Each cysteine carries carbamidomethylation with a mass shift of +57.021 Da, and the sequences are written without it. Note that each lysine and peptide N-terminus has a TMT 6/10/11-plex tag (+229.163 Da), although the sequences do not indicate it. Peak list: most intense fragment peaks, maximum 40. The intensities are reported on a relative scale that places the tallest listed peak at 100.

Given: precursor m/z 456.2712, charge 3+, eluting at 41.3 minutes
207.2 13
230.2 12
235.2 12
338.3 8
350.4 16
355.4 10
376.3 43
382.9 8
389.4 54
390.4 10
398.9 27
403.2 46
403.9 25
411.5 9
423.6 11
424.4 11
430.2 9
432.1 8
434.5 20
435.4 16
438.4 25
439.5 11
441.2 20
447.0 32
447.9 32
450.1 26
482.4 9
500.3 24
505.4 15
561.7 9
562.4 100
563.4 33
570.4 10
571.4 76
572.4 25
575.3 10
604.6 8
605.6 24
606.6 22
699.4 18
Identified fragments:
m/z 350.4: y3^2
m/z 376.3: y1
m/z 398.9: y4^2
m/z 403.2: b6^2
m/z 434.5: y5^2
m/z 500.3: b3
m/z 562.4: y2
m/z 563.4: y2 M+1
m/z 571.4: b4
m/z 572.4: b4 M+1
m/z 699.4: y3
Suggested sequence: AAQAPHWK
Est. probability: 99%
Competing matches: none
Calculated mass: 1365.7923 Da
Precursor error: -0.4 ppm
Backbone bonds with an ion: 5 of 7
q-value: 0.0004

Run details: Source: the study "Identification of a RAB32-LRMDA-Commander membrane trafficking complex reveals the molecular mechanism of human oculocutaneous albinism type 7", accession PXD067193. Organism(s): Homo sapiens. Conditions of this sample: material: GFP-trap pulldown from cultured cells; treatment: GFP-trap pull-down; method: TMT 10plex, high-pH fractionated, SPS-MS3, Proteome Discoverer result file. Digestion: trypsin. Fragmented by CID. Fragments were measured at unit resolution, so match them within 0.5 m/z.